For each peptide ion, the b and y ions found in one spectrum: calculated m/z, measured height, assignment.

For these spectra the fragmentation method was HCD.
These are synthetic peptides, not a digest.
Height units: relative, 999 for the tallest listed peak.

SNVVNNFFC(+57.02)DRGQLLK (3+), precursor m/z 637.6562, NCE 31
147.113|547 = y1
202.082|999 = b2
260.197|220 = y2
301.151|314 = b3
373.281|37 = y3
400.219|54 = b4
495.263|42 = y8(2+)
568.798|91 = y9(2+)
642.332|135 = y10(2+)
699.353|160 = y11(2+)
756.375|620 = y12(2+)
805.909|680 = y13(2+)
855.443|214 = y14(2+)
989.520|136 = y8
1136.588|115 = y9
1283.656|86 = y10

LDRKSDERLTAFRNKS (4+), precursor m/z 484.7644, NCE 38
106.050|350 = y1
229.118|58 = b2
234.145|20 = y2
257.161|17 = b4(2+)
300.677|44 = b5(2+)
326.182|24 = y5(2+)
334.177|34 = b8(3+)
348.188|25 = y3
358.190|48 = b6(2+)
361.701|29 = y6(2+)
364.881|35 = y9(3+)
385.219|184 = b3
405.554|20 = b10(3+)
407.895|587 = y10(3+)
412.225|27 = y7(2+)
468.767|36 = y8(2+)
478.256|35 = b12(3+)
500.762|67 = b8(2+)
504.289|157 = y4
513.314|62 = b4
530.290|144 = b13(3+)
546.817|32 = y9(2+)
557.304|30 = b9(2+)
568.304|303 = b14(3+)
569.980|65 = y14(3+)
607.828|61 = b10(2+)
608.322|251 = y15(3+)
611.003|143 = b15(3+)
611.339|566 = y10(2+)
651.357|99 = y5
668.852|53 = y11(2+)
712.368|47 = y12(2+)
715.373|999 = b6
716.881|47 = b12(2+)
722.394|79 = y6
776.416|25 = y13(2+)
823.442|42 = y7
844.416|30 = b7
936.526|20 = y8

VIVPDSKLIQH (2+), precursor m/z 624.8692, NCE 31
156.077|244 = y1
213.160|999 = b2
284.135|39 = y2
312.228|117 = b3
363.219|28 = y6(2+)
397.219|45 = y3
420.732|18 = y7(2+)
469.259|824 = y8(2+)
510.303|58 = y4
518.793|354 = y9(2+)
575.335|9 = y10(2+)
638.398|18 = y5
725.430|86 = y6
840.457|62 = y7
852.519|15 = b8
937.510|783 = y8
965.603|14 = b9
1036.579|132 = y9
1093.662|11 = b10

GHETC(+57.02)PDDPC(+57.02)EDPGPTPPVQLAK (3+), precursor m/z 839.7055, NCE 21
147.113|30 = y1
218.150|25 = y2
324.130|16 = b3
331.234|21 = y3
376.737|63 = y7(2+)
425.178|16 = b4
459.293|23 = y4
475.787|171 = y9(2+)
504.298|15 = y10(2+)
552.824|999 = y11(2+)
585.203|136 = b10(2+)
585.209|136 = b5
610.338|125 = y12(2+)
649.724|48 = b11(2+)
707.238|187 = b12(2+)
752.466|218 = y7
755.764|79 = b13(2+)
784.275|119 = b14(2+)
797.288|21 = b7
803.401|195 = y15(2+)
883.325|105 = b16(2+)
912.315|181 = b8
950.567|150 = y9
966.954|68 = y18(2+)
1007.588|66 = y10
1104.641|214 = y11
1150.483|21 = b21(2+)
1169.399|22 = b10
1186.002|27 = b22(2+)
1219.668|31 = y12
1298.441|43 = b11
1413.468|350 = b12
1567.542|34 = b14

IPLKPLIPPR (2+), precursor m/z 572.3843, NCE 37
175.119|642 = y1
211.144|270 = b2
324.228|41 = b3
346.726|24 = y6(2+)
369.224|138 = y3
410.774|94 = y7(2+)
452.323|51 = b4
482.309|39 = y4
515.842|44 = y9(2+)
595.393|45 = y5
692.445|999 = y6
820.540|107 = y7
933.624|125 = y8
1030.677|38 = y9

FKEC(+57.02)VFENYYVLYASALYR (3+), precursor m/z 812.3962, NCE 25
175.119|50 = y1
276.171|48 = b2
338.182|88 = y2
405.213|12 = b3
422.222|26 = y7(2+)
451.266|103 = y3
478.764|37 = y8(2+)
522.303|163 = y4
527.737|10 = b8(2+)
528.298|6 = y9(2+)
565.244|18 = b4
609.268|74 = b9(2+)
609.336|530 = y5
664.312|85 = b5
680.373|703 = y6
690.800|88 = b10(2+)
740.334|94 = b11(2+)
796.876|57 = b12(2+)
811.381|37 = b6
812.904|31 = y13(2+)
843.436|999 = y7
878.408|18 = b13(2+)
913.927|12 = b14(2+)
940.423|36 = b7
956.520|666 = y8
1054.466|78 = b8
1055.588|297 = y9
1217.530|130 = b9
1218.652|77 = y10
1380.593|129 = b10
1479.661|125 = b11
1592.745|57 = b12

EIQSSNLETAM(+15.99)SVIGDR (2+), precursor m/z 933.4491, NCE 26
175.119|187 = y1
243.134|84 = b2
290.146|88 = y2
347.167|925 = y3
371.193|259 = b3
458.225|111 = b4
460.251|567 = y4
545.257|46 = b5
559.320|133 = y5
646.352|334 = y6
659.299|143 = b6
748.357|24 = y14(2+)
772.384|249 = b7
793.387|330 = y7
812.386|266 = y15(2+)
864.424|450 = y8
868.928|35 = y16(2+)
965.472|876 = y9
1002.474|38 = b9
1073.511|23 = b10
1094.515|999 = y10
1207.599|397 = y11
1307.578|20 = b12
1321.642|378 = y12
1408.674|340 = y13
1495.706|514 = y14
1519.731|29 = b14
1623.764|56 = y15

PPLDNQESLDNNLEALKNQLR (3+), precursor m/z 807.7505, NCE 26
175.119|352 = y1
288.203|97 = y2
329.703|127 = y5(2+)
421.764|386 = y7(2+)
423.224|185 = b4
486.285|169 = y8(2+)
530.305|771 = y4
537.267|122 = b5
542.827|170 = y9(2+)
599.849|94 = y10(2+)
656.870|645 = y11(2+)
658.399|606 = y5
771.484|473 = y6
794.368|529 = b7
814.442|148 = y14(2+)
842.521|970 = y7
971.563|999 = y8
994.484|382 = b9
1057.527|172 = y18(2+)
1109.511|786 = b10
1114.069|158 = y19(2+)
1162.596|269 = y20(2+)
1337.597|129 = b12

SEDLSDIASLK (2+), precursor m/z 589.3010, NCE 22
147.113|43 = y1
217.082|882 = b2
260.197|37 = y2
332.109|679 = b3
347.229|128 = y3
418.266|121 = y4
423.750|5 = y8(2+)
445.193|208 = b4
481.264|30 = y9(2+)
531.350|68 = y5
532.225|63 = b5
545.785|31 = y10(2+)
646.377|212 = y6
647.252|31 = b6
733.409|801 = y7
760.336|27 = b7
831.373|36 = b8
846.493|265 = y8
918.405|8 = b9
961.520|999 = y9
1031.489|6 = b10
1090.563|6 = y10

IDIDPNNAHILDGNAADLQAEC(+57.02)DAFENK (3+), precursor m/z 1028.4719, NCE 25
147.113|89 = y1
229.118|448 = b2
261.156|310 = y2
342.202|124 = b3
390.198|229 = y3
457.229|512 = b4
537.267|309 = y4
606.253|88 = y10(2+)
608.304|189 = y5
662.796|84 = y11(2+)
723.331|156 = y6
751.865|144 = b14(2+)
782.368|61 = b7
787.384|303 = b15(2+)
822.902|144 = b16(2+)
880.416|618 = b17(2+)
883.361|387 = y7
936.958|202 = b18(2+)
990.464|137 = b9
1000.987|165 = b19(2+)
1012.404|619 = y8
1036.506|176 = b20(2+)
1083.441|999 = y9
1101.027|94 = b21(2+)
1211.500|492 = y10
1216.632|121 = b11
1265.567|69 = y23(2+)
1314.093|394 = y24(2+)
1324.584|217 = y11
1331.659|113 = b12
1371.607|122 = y25(2+)
1439.611|329 = y12
1510.648|151 = y13

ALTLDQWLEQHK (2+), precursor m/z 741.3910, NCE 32
147.113|175 = y1
185.128|717 = b2
284.172|426 = y2
286.176|710 = b3
399.260|34 = b4
412.230|217 = y3
420.722|26 = y6(2+)
484.751|48 = y7(2+)
514.287|99 = b5
541.273|513 = y4
542.265|229 = y8(2+)
598.807|146 = y9(2+)
642.346|51 = b6
649.330|278 = y10(2+)
654.357|556 = y5
705.872|42 = y11(2+)
828.425|99 = b7
840.436|617 = y6
941.509|30 = b8
968.495|288 = y7
1070.552|18 = b9
1083.522|999 = y8
1196.606|368 = y9
1297.654|399 = y10

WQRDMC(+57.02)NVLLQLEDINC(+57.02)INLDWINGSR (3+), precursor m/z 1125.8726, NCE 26
175.119|205 = y1
262.151|119 = y2
315.145|75 = b2
319.172|599 = y3
433.215|977 = y4
471.246|151 = b3
496.197|148 = b7(2+)
545.732|505 = b8(2+)
586.273|144 = b4
602.273|512 = b9(2+)
658.816|339 = b10(2+)
717.314|111 = b5
722.845|588 = b11(2+)
731.349|113 = y12(2+)
732.379|688 = y6
779.387|396 = b12(2+)
843.908|120 = b13(2+)
847.406|722 = y7
877.344|83 = b6
901.422|401 = b14(2+)
957.964|93 = b15(2+)
960.490|343 = y8
966.468|59 = y16(2+)
991.387|142 = b7
1074.533|999 = y9
1090.456|518 = b8
1095.000|221 = b17(2+)
1187.617|381 = y10
1203.540|679 = b9
1316.624|622 = b10
1322.620|70 = b21(2+)
1347.647|392 = y11
1444.682|344 = b11
1461.690|526 = y12
1557.733|98 = b25(2+)
1557.766|98 = b12
1574.774|90 = y13
1686.809|96 = b13
1689.801|204 = y14
1818.844|103 = y15